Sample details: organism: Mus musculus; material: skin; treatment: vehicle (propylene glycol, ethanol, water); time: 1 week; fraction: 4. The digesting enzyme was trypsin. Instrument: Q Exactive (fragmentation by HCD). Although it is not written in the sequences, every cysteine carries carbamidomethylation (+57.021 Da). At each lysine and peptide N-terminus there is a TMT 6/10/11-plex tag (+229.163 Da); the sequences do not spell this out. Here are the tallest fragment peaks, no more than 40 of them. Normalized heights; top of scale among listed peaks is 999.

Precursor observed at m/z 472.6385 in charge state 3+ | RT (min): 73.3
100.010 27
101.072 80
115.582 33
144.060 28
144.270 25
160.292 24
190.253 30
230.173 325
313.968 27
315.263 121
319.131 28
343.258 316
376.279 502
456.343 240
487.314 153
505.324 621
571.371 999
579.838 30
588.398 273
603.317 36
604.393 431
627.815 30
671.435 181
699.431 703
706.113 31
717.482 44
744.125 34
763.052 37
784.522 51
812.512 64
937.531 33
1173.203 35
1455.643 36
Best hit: LLDQIVEK
Posterior probability: 99%
Also possible: none found
Chemical formula: C59[13C]8H116N12[15N]2O18
Intensity explained: 86%
Peak labels:
- 101.072: immonium Q
- 230.173: cleaved tag
- 315.263: a1
- 343.258: b1
- 376.279: y1
- 456.343: b2
- 487.314: y2-H2O
- 505.324: y2
- 571.371: b3
- 604.393: y3
- 671.435: a4
- 699.431: b4
- 717.482: y4
- 784.522: a5
- 812.512: b5